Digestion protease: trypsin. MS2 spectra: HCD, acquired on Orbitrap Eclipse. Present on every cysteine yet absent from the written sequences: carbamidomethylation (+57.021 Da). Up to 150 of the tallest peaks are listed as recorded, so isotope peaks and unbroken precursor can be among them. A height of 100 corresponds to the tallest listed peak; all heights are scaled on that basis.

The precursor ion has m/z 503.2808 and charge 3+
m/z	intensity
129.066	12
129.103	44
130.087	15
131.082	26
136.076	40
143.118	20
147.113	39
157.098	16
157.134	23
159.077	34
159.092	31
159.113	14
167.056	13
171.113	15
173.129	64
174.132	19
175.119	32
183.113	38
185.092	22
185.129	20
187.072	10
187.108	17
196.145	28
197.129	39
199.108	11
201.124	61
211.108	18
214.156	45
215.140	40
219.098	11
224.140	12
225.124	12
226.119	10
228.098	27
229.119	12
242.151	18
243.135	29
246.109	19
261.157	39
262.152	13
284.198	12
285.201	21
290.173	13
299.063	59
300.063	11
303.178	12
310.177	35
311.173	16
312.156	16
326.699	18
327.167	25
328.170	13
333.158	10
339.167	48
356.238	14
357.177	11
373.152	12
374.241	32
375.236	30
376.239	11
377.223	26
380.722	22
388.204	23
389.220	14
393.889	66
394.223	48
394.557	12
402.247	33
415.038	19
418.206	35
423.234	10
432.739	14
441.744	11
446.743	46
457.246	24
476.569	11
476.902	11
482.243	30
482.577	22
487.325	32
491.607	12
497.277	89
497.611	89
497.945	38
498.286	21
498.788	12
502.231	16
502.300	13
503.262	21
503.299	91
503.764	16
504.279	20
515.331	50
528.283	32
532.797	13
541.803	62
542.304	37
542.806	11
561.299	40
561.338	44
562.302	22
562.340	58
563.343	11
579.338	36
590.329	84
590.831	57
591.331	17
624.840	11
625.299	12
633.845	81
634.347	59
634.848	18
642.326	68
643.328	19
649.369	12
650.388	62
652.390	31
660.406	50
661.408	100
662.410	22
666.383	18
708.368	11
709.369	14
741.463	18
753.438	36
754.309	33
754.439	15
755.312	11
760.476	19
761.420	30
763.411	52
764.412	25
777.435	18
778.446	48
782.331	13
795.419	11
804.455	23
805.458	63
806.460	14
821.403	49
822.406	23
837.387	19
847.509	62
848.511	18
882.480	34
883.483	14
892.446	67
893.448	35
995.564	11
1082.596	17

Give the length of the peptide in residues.
Length: 13 residues.

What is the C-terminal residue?
Arginine, R.

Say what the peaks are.
175.12 -> y1, 214.16 -> a2, 224.14 -> b2-H2O, 225.12 -> b2-NH3, 242.15 -> b2, 303.18 -> y2, 311.17 -> b3-H2O, 312.16 -> b3-NH3, 326.70 -> y5²⁺, 377.22 -> y6²⁺, 393.89 -> y10³⁺, 394.22 -> y10³⁺ iso1, 394.56 -> y10³⁺ iso2, 402.25 -> y3, 432.74 -> y7-H2O²⁺, 441.74 -> y7²⁺, 497.28 -> precursor-H2O³⁺, 497.61 -> precursor-H2O³⁺ iso1, 497.95 -> precursor-H2O³⁺ iso2, 515.33 -> y4, 532.80 -> y9-H2O²⁺, 541.80 -> y9²⁺, 542.30 -> y9²⁺ iso1, 542.81 -> y9²⁺ iso2, 590.33 -> y10²⁺, 590.83 -> y10²⁺ iso1, 591.33 -> y10²⁺ iso2, 624.84 -> y11-H2O²⁺, 633.85 -> y11²⁺, 634.35 -> y11²⁺ iso1, 634.85 -> y11²⁺ iso2, 652.39 -> y5, 753.44 -> y6, 754.44 -> y6 iso1, 882.48 -> y7, 883.48 -> y7 iso1, 995.56 -> y8, 1082.60 -> y9

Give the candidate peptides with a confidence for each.
QISPSLETHLVQR 99%
Probable second peptide in the scan: EVQYLLNK/2 at m/z 503.78, with 147.11 -> y1, 229.12 -> b2, 261.16 -> y2, 357.18 -> b3, 374.24 -> y3, 487.33 -> y4, 650.39 -> y5, 778.45 -> y6